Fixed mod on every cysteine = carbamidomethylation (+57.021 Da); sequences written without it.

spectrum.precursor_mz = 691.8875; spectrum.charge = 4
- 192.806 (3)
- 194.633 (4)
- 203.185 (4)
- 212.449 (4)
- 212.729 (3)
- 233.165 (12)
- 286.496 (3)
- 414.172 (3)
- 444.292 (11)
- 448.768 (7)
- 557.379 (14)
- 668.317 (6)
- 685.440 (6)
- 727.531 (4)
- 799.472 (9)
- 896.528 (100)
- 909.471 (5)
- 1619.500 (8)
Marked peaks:
- 444.292: y4
- 557.379: y5 +I
- 685.440: y6 +Q
- 799.472: y7 +N
- 896.528: y8 +P
- 448.768: y8++
- 233.165: a2
Ranked matches:
  LFPVGLDGELQGLTSDILPNQIAVVR - low, 60%
Measured neutral mass: 2763.521 Da

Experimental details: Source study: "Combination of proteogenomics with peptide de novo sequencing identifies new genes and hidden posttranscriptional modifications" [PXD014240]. Biological source: Sordaria macrospora. Conditions of this sample: strain: R19027 (wild type); genotype: wild type; genome: PRJNA391581; material: mycelium; time: 7 days; medium: BMM liquid medium; method: trypsin digestion, pH 8. Protease for the digest: trypsin.